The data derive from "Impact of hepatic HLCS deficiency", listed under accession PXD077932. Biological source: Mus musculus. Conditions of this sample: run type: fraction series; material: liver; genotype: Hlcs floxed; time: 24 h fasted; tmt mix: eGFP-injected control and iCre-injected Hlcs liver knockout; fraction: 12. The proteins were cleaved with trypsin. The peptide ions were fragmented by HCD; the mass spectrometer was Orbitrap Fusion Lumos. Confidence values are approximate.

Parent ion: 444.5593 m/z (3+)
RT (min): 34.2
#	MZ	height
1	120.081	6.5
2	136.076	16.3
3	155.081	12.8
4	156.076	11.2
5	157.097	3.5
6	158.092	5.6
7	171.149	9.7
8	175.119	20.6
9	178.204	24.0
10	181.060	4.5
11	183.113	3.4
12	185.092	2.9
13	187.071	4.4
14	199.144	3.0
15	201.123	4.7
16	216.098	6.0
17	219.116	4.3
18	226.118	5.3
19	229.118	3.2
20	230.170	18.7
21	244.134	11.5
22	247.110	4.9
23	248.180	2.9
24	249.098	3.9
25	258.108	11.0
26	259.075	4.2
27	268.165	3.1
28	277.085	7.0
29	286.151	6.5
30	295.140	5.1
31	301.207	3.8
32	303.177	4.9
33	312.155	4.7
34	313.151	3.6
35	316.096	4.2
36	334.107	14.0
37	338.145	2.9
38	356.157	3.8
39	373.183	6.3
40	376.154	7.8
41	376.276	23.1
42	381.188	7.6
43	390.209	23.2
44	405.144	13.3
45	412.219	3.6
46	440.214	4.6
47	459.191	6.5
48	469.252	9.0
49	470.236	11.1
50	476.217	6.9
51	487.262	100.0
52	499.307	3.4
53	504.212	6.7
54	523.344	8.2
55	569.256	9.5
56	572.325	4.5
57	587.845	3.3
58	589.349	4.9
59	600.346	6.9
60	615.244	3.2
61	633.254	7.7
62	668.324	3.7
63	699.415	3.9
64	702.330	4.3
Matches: {"AGEM(+15.99)VEVLPSQR": "99%"}
Monoisotopic mass: 1330.6551 Da
Error: +0.7 ppm
Explained intensity: 63%
Bonds covered: 9 of 11
Measured neutral mass: 1330.656 Da
Order taken from the database: A1-E3
Peak labels: [(157.097, "int PS-CO"), (158.092, "y1-NH3"), (175.119, "y1"), (185.092, "int PS"), (187.071, "int GE"), (201.123, "int VE-CO"), (216.098, "int SQ"), (219.116, "int M(+15.99)V-CO"), (229.118, "int VE"), (244.134, "y4^2"), (247.110, "int M(+15.99)V"), (258.108, "b3"), (259.075, "int EM(+15.99)-H2O"), (277.085, "int EM(+15.99)"), (286.151, "y2-NH3"), (295.140, "int PSQ-H2O"), (303.177, "y2"), (313.151, "int PSQ"), (316.096, "int GEM(+15.99)-H2O"), (334.107, "int GEM(+15.99)"), (373.183, "y3-NH3"), (376.154, "int EM(+15.99)V"), (390.209, "y3"), (405.144, "b4"), (440.214, "b5-CH4SO"), (469.252, "y4-H2O"), (470.236, "y4-NH3"), (476.217, "a5"), (487.262, "y4"), (504.212, "b5"), (569.256, "b6-CH4SO"), (600.346, "y5"), (615.244, "b6-H2O"), (633.254, "b6"), (668.324, "b7-CH4SO"), (699.415, "y6")]